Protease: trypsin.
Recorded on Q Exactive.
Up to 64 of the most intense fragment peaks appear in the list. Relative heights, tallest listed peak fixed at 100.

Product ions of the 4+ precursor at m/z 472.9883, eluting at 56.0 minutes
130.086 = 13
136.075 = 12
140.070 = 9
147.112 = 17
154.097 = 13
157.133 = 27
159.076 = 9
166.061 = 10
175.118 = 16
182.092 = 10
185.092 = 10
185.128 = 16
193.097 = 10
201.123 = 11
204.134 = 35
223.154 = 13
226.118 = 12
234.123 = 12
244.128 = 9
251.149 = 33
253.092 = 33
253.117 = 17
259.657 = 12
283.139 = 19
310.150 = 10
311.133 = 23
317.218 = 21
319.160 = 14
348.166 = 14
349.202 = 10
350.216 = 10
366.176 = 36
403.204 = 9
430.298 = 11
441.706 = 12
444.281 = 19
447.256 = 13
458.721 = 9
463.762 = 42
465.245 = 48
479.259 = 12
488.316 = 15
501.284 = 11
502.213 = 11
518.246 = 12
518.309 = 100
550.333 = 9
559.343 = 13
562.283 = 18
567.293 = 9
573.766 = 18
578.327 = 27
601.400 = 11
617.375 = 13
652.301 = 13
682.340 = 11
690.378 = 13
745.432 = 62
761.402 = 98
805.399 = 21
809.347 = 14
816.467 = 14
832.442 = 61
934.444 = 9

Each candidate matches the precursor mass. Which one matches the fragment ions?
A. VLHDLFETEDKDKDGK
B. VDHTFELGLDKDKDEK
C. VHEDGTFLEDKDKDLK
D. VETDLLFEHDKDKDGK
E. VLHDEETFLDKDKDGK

Final answer: A, VLHDLFETEDKDKDGK. Matched b and y ions stand at 13 for A, 1 for B, 2 for C, 8 for D and 10 for E.

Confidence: 0.99
Annotation: 147.11 [y1+ +K]; 204.13 [y2+ +G]; 319.16 [y3+ +D]; 447.26 [y4+ +K]; 562.28 [y5+ +D]; 690.38 [y6+ +K]; 805.40 [y7+ +D]; 403.20 [y7++]; 934.44 [y8+ +E]; 518.25 [y9++ +T]; 350.22 [b3+ +VLH]; 465.25 [b4+ +D]; 578.33 [b5+ +L]; 130.09 [y1-NH3+]; 458.72 [y8-H2O++]; 573.77 [y10-H2O++]; 550.33 [a5+]; 366.18 [int LHD]; 479.26 [int LHDL]
Probable co-eluting peptide: QAGAVPFVR/2 at m/z 472.77, with 175.12 [y1+]; 518.31 [y4+]; 617.38 [y5+]; 745.43 [y7+]; 816.47 [y8+]